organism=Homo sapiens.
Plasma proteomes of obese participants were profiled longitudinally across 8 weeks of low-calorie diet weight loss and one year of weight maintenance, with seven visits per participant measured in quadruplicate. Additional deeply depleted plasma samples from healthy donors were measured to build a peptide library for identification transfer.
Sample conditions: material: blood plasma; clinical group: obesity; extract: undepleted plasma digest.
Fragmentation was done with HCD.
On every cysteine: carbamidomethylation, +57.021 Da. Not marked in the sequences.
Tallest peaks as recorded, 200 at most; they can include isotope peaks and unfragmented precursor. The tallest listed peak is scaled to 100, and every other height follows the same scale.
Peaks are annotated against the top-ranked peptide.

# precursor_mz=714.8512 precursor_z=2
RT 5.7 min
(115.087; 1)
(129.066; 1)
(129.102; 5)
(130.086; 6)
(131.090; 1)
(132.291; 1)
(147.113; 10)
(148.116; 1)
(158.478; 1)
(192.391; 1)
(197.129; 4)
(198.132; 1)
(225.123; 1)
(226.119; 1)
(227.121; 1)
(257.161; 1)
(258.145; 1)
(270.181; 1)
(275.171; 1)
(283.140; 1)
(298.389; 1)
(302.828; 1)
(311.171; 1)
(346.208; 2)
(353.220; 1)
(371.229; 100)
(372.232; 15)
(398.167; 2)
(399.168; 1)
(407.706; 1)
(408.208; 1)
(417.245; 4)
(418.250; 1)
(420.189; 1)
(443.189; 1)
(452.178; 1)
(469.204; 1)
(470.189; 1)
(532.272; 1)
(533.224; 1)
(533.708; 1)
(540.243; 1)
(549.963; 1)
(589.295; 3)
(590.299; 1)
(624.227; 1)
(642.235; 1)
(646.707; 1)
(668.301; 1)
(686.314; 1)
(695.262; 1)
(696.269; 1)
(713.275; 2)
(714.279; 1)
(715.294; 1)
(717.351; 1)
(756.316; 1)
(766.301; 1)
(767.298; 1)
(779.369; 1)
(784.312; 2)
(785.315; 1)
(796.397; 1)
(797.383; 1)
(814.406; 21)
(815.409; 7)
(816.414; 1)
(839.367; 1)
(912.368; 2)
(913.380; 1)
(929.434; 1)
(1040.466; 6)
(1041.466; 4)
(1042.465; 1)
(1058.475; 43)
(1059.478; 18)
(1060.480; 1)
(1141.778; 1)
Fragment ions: 147.113: y1 | 275.171: y2 | 346.208: y3 | 417.245: y4 | 532.272: y5 | 589.295: y6 | 717.351: y7 | 814.406: y8 | 407.706: y8++ | 929.434: y9 | 1058.475: y10 | 371.229: b4 | 129.102: y1-H2O | 130.086: y1-NH3 | 257.161: y2-H2O | 258.145: y2-NH3 | 796.397: y8-H2O | 797.383: y8-NH3 | 1040.466: y10-H2O | 353.220: b4-H2O | 226.119: int(PQ) | 283.140: int(PQG) | 398.167: int(DPQG) | 469.204: int(PQGDA) | 470.189: int(EDPQ) | 540.243: int(PQGDAA) | 131.090: y1-NH3 isotope | 148.116: y1 isotope | 227.121: int(PQ) isotope | 372.232: b4 isotope | 399.168: int(DPQG) isotope | 418.250: y4 isotope | 590.299: y6 isotope | 815.409: y8 isotope | 816.414: y8 2nd isotope | 1041.466: y10-H2O isotope | 1042.465: y10-H2O 2nd isotope | 1059.478: y10 isotope | 1060.480: y10 2nd isotope
Peptide: VSLAEDPQGDAAQK (strong, 90%)
Molecular formula: C59H97N17O24; Monoisotopic mass: 1427.6892 Da; Precursor error: -1.0 ppm; Share of listed intensity explained: 92%